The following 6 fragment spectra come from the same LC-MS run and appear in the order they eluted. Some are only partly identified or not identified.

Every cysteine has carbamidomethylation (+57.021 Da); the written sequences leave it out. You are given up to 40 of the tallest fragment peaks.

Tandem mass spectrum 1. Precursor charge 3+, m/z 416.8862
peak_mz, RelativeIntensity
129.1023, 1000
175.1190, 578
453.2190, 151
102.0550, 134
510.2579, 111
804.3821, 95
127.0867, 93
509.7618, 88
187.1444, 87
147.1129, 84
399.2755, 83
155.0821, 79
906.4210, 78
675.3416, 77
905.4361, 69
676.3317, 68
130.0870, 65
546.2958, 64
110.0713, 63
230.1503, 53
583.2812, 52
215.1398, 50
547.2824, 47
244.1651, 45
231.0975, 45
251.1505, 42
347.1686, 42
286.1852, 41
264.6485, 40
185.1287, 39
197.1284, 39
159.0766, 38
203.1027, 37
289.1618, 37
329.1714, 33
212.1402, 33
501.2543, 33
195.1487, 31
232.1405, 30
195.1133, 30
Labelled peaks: {"y_1": 175.1190, "y_7 2+": 453.2190, "imm(E)": 102.0550, "y_6": 804.3821, "y_8 2+": 509.7618, "y_5": 675.3416, "y_7": 905.4361, "y_4": 546.2958, "b_2": 230.1503, "y_4-H2O 2+": 264.6485, "y_2": 289.1618, "y_5-H2O 2+": 329.1714, "b_2-H2O": 212.1402, "y_8-NH3 2+": 501.2543}
Match: TKLTEEEKNR with an M+1 precursor (doubtful, 25%) or TKLTEEEKN(+0.98)R (doubtful, 5%) or anything else (leaning, 70%)
Measured neutral mass: 1247.637 Da (M+1 peak)

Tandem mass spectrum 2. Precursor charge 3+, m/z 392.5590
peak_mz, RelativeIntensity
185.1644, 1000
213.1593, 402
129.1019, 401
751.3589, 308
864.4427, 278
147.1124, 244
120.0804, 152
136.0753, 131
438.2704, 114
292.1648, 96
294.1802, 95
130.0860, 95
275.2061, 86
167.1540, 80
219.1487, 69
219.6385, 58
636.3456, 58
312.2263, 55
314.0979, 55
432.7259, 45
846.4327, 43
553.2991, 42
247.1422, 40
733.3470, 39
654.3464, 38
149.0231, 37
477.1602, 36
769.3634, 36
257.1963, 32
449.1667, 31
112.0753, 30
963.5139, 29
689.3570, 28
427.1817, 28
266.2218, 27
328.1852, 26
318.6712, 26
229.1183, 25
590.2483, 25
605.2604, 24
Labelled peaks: -
Match: no peptide assigned
Measured neutral mass: 1174.655 Da

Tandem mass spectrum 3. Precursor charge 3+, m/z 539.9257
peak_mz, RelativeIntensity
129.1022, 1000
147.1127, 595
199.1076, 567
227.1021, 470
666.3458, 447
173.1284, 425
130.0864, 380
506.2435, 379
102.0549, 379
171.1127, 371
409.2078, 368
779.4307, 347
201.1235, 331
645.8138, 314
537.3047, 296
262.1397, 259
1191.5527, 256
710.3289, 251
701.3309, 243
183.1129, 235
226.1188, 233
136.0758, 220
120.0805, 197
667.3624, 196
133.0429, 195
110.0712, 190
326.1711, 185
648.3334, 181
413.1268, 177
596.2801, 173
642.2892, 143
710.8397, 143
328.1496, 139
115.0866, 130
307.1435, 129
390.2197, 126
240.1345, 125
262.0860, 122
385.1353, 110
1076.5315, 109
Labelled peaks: {"y_1-H2O": 129.1022, "y_1": 147.1127, "b_2": 199.1076, "PE internal": 227.1021, "y_5": 666.3458, "y_1-NH3": 130.0864, "y_13 3+": 506.2435, "imm(E)": 102.0549, "a_2": 171.1127, "y_3": 409.2078, "y_6": 779.4307, "y_11 2+": 645.8138, "y_4": 537.3047, "y_2": 262.1397, "y_10": 1191.5527, "y_12 2+": 710.3289, "y_12-H2O 2+": 701.3309, "imm(F)": 120.0805, "PEV internal": 326.1711, "y_5-H2O": 648.3334, "DDE(-18.01)A internal": 413.1268, "y_10 2+": 596.2801, "b_3": 328.1496, "y_6 2+": 390.2197, "y_9": 1076.5315}
Match: TPEVDDE(-18.01)ALEKFDK (tentative, 40%) or TPEVDD(-18.01)EALEKFDK (doubtful, 35%) or TPEVD(-18.01)DEALEKFDK (doubtful, 10%)
Measured neutral mass: 1616.755 Da

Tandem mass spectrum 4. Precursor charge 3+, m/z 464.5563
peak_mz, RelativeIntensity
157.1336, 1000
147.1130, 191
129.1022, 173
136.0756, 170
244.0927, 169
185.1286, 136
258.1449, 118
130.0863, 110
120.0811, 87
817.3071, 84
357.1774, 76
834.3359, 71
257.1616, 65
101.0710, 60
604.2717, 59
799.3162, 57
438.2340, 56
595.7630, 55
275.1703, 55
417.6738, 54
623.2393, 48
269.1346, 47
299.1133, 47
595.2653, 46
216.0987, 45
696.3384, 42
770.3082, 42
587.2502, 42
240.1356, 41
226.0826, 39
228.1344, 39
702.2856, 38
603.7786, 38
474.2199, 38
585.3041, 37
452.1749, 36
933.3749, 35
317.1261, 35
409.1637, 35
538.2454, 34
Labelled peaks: {"a_2": 157.1336, "y_1": 147.1130, "y_1-H2O": 129.1022, "imm(Y)": 136.0756, "b_2": 185.1286, "y_2-NH3": 258.1449, "y_1-NH3": 130.0863, "imm(F)": 120.0811, "y_2-H2O": 257.1616, "imm(Q)": 101.0710, "y_9 2+": 604.2717, "y_3": 438.2340, "y_9-NH3 2+": 595.7630, "y_2": 275.1703, "y_9-H2O 2+": 595.2653, "y_5-NH3": 696.3384, "LN internal": 228.1344, "y_4": 585.3041, "b_4": 452.1749, "y_8-H2O 2+": 538.2454}
Match: ALNEINQFYQK with an aluminium ion in place of three protons (+23.958 Da); the site is not settled (fairly confident, 90%)
Measured neutral mass: 1390.647 Da

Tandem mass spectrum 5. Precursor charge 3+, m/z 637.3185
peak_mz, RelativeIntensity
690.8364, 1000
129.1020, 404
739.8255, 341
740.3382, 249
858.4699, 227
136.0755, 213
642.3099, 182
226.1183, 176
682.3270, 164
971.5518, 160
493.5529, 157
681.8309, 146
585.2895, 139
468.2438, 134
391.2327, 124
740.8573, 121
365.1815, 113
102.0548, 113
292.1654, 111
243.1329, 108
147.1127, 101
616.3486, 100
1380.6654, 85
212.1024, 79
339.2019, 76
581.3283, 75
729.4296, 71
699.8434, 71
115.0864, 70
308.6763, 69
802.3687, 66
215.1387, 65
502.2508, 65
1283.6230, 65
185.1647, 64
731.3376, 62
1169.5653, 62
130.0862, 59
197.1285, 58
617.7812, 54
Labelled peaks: {"b_7": 858.4699, "imm(Y)": 136.0755, "b_8": 971.5518, "b_3": 391.2327, "imm(E)": 102.0548, "b_2": 292.1654, "b_5": 616.3486, "b_6": 729.4296, "b_5 2+": 308.6763}
Match: YKVPQLEIVPNSAEER + a potassium ion in place of a proton (+37.956 Da) (site open) (tentative, 40%) or anything else (tentative, 60%)
Measured neutral mass: 1908.934 Da

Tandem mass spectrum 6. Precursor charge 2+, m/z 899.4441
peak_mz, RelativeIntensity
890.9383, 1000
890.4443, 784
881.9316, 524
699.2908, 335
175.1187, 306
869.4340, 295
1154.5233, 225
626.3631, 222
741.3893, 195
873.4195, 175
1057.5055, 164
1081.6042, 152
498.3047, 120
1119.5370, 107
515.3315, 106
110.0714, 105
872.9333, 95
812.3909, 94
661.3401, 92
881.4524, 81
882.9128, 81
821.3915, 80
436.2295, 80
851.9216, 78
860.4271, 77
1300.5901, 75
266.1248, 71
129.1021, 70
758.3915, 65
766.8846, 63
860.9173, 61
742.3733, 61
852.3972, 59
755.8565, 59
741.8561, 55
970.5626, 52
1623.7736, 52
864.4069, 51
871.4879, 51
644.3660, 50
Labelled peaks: {"precursor-NH3 2+": 890.9383, "precursor-H2O 2+": 890.4443, "y_1": 175.1187, "b_10": 1154.5233, "y_5-H2O": 626.3631, "y_6-NH3": 741.3893, "y_4-NH3": 498.3047, "y_9-H2O": 1119.5370, "y_4": 515.3315, "imm(H)": 110.0714, "b_14 2+": 812.3909, "b_6": 661.3401, "b_4": 436.2295, "b_2": 266.1248, "y_13 2+": 766.8846, "b_13 2+": 755.8565, "y_8": 970.5626, "b_14": 1623.7736, "y_7": 871.4879, "y_5": 644.3660}
Match: HQGLPQEVLNENLLR, carrying a calcium ion in place of two protons (+37.947 Da) at an undetermined site (fairly confident, 90%)
Measured neutral mass: 1796.874 Da

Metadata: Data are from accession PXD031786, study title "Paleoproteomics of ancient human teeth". Species of origin: Homo sapiens. Sample details: material: ancient tooth. The sample was digested using trypsin. Recorded on Orbitrap Exploris 480.